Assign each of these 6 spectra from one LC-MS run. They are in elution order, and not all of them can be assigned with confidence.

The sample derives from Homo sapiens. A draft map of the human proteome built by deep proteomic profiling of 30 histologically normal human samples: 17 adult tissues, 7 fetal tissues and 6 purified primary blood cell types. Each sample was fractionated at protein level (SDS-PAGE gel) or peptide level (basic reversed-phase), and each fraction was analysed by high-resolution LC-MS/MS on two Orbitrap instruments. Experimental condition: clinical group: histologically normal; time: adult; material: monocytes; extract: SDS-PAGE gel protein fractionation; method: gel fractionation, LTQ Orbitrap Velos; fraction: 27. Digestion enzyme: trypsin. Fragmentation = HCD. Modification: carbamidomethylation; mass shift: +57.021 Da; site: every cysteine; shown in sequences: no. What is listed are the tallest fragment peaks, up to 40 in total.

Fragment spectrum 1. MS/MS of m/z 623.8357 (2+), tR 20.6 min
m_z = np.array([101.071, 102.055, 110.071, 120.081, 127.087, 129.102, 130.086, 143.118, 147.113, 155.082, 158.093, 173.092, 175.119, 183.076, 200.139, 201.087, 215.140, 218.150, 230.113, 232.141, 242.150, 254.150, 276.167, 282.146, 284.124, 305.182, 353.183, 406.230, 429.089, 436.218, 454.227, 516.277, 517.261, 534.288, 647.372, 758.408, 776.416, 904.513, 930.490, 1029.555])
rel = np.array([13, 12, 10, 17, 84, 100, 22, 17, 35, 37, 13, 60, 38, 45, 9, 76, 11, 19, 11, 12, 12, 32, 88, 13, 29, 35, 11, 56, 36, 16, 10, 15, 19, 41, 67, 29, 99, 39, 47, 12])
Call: EAVK[Carbamyl]EIQTSAK
Confidence: low
Next best: [Carbamyl]-EAVKEIQTSAK [very low]
The site of the modification is ambiguous.
Fragment annotation (best match): Imm-Q (101.071), a1 (102.055), y1-H2O (129.102), y1-NH3 (130.086), y1 (147.113), a2 (173.092), b2-H2O (183.076), y2-H2O (200.139), b2 (201.087), y2 (218.150), internal QT (230.113), internal IQ (242.150), b3-H2O (282.146), y3 (305.182), y4 (406.230), b4-NH3 (454.227), y5-H2O (516.277), y5-NH3 (517.261), y5 (534.288), y6 (647.372), y7-H2O (758.408), y7 (776.416), y8-NH3 (930.490), y9-NH3 (1029.555)

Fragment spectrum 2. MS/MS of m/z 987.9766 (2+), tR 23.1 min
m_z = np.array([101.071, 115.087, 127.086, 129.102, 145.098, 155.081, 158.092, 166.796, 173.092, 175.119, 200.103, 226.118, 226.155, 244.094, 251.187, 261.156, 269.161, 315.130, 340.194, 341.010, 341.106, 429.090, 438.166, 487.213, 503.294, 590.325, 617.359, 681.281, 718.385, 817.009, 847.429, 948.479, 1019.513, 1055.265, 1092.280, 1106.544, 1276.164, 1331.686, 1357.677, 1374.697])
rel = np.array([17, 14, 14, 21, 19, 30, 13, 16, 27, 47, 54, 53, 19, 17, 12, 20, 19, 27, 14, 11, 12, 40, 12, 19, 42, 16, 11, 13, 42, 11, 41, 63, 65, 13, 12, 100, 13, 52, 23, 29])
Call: ATAQDNPK[Carbamyl]SATEQSGTGIR
Confidence: very high
Fragment annotation: Imm-Q (101.071), a2 (145.098), b2-H2O (155.081), y1-NH3 (158.092), b2 (173.092), y1 (175.119), internal AQ (200.103), b3-H2O (226.118), internal QD (244.094), internal PK[Carbamyl] (269.161), internal AQD (315.130), b5 (487.213), y5 (503.294), y6 (590.325), b7-NH3 (681.281), y7 (718.385), y8 (847.429), y9 (948.479), y10 (1019.513), y11 (1106.544), y13-NH3 (1357.677), y13 (1374.697)

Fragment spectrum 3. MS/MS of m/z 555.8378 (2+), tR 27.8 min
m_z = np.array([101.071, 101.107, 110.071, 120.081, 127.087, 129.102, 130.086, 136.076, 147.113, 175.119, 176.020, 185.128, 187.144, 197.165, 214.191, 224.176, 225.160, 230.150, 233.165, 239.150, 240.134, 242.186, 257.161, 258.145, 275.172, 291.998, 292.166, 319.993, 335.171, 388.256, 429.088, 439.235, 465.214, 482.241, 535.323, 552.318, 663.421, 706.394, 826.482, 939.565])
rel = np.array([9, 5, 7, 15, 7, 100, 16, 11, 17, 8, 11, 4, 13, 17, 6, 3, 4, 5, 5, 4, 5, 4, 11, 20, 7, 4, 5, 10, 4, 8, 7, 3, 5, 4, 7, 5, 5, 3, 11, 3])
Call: [Carbamyl]-KIYKFIQK
Confidence: very high
Fragment annotation: Imm-Q (101.071), Imm-K (101.107), Imm-F (120.081), y1-H2O (129.102), y1-NH3 (130.086), Imm-Y (136.076), y1 (147.113), y2-H2O (257.161), y2-NH3 (258.145), y2 (275.172), y3 (388.256), internal YKF (439.235), y4 (535.323), internal IYKF (552.318), y5 (663.421), b5-NH3 (706.394), y6 (826.482), y7 (939.565)

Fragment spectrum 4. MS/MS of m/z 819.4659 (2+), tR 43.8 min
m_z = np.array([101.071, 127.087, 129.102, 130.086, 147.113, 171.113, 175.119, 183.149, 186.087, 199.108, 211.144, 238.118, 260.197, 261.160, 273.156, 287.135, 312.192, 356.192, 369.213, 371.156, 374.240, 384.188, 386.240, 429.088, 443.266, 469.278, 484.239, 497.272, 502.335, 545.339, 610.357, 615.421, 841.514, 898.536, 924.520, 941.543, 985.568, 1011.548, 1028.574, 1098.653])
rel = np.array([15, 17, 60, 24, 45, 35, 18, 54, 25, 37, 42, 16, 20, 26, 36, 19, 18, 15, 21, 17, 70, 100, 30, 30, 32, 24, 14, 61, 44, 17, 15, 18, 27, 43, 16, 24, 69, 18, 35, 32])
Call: [Carbamyl]-LPTGQISGPEIKGGLK
Confidence: very high
Fragment annotation: Imm-Q (101.071), a1 (129.102), y1-NH3 (130.086), y1 (147.113), y2 (260.197), internal TGQ (287.135), internal SGPE (371.156), y4 (374.240), internal PTGQ (384.188), internal PTGQI (497.272), y5 (502.335), y6 (615.421), y8 (841.514), y9 (898.536), y10 (985.568), y11 (1098.653)

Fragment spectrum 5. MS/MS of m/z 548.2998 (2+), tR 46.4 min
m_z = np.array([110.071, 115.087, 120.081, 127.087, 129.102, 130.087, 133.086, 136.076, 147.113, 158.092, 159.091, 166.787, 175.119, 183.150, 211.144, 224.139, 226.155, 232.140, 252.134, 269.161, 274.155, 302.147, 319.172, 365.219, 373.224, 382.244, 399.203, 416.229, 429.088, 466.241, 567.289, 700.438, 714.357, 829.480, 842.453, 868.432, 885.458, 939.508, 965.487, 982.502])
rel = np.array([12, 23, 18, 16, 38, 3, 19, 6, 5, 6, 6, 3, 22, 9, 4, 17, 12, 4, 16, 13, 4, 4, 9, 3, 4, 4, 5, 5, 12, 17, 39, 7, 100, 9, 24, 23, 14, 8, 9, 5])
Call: [Carbamyl]-IPKFTFSGR
Confidence: high
Fragment annotation: Imm-F (120.081), a1 (129.102), y1-NH3 (158.092), y1 (175.119), a2 (226.155), y2 (232.140), y3-NH3 (302.147), y3 (319.172), b3-NH3 (365.219), internal PKF (373.224), b3 (382.244), y4 (466.241), y5 (567.289), y6 (714.357), y7 (842.453), y8 (939.508)

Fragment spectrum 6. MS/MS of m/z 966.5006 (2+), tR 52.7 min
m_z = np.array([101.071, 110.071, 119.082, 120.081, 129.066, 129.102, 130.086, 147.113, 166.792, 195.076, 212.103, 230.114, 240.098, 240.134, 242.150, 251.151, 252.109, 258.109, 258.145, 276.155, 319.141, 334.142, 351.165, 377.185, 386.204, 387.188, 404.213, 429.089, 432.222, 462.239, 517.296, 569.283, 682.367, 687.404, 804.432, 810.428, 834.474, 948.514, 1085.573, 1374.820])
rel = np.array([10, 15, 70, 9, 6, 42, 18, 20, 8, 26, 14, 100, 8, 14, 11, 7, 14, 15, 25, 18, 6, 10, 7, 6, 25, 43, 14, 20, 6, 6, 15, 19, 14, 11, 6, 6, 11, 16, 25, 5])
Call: TQFGEK[Carbamyl]IHNFGLIQEK
Confidence: moderate
Next best: [Carbamyl]-TQFGEKIHNFGLIQEK [very low]
The site of the modification is ambiguous.
Fragment annotation (best match): Imm-Q (101.071), Imm-H (110.071), Imm-F (120.081), y1-H2O (129.102), y1-NH3 (130.086), y1 (147.113), b2-H2O (212.103), b2 (230.114), internal QE-H2O (240.098), internal IQ (242.150), internal IH (251.151), internal HN (252.109), internal QE (258.109), y2-H2O (258.145), y2 (276.155), internal NFG (319.141), internal FGE (334.142), b3 (377.185), y3-H2O (386.204), y3-NH3 (387.188), y3 (404.213), internal NFGL (432.222), y4 (517.296), y6 (687.404), y7 (834.474), y8 (948.514), y9 (1085.573)